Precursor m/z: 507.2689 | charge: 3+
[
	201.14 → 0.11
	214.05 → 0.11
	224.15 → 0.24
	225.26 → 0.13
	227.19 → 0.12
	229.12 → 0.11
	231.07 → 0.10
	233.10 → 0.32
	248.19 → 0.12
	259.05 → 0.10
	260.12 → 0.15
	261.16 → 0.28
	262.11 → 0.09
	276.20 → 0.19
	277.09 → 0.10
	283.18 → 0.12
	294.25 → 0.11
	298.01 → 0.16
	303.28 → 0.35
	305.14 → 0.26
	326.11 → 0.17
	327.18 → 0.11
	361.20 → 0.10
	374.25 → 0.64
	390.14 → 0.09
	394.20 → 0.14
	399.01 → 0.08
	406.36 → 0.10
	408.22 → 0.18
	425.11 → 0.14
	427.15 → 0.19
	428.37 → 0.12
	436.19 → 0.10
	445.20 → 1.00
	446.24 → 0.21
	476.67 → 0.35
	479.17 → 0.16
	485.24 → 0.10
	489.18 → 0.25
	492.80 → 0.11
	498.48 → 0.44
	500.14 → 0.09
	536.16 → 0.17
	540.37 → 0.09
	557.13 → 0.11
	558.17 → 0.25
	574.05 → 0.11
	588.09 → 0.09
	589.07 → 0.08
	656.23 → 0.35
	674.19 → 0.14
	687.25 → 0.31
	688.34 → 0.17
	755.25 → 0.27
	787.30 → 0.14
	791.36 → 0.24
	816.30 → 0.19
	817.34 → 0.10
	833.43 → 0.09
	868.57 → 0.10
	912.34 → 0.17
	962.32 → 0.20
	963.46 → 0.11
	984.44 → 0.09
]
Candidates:
  FIFQPAEEIAAGAR [99%]
PTMs: none
Calculated mass: 1518.7831 Da
Explained intensity: 41%
Bond coverage: 8 of 13
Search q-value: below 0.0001
Source protein: N-acetylcysteine deacetylase (scmP, P54955)
Species: Bacillus subtilis
Measured neutral mass: 1518.785 Da
Annotated peaks: 445.20 = y5, 374.25 = y4, 303.28 = y3, 233.10 = a2, 687.25 = y7 or y13 2+, 261.16 = b2, 558.17 = y6, 446.24 = y5 isotope, 962.32 = b8, 427.15 = y5-H2O, 816.30 = y8, 536.16 = b4, 492.80 = y10 2+, 574.05 = b10 2+, 963.46 = b8 isotope, 817.34 = y8 isotope, 984.44 = y10, 390.14 = b3-H2O, 833.43 = b7

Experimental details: Origin (species): Bacillus subtilis subsp. subtilis NCIB 3610 = ATCC 6051 = DSM 10. The sample was digested using trypsin. The experiment used HCD for fragmentation. Fragment tolerance: 0.5 m/z.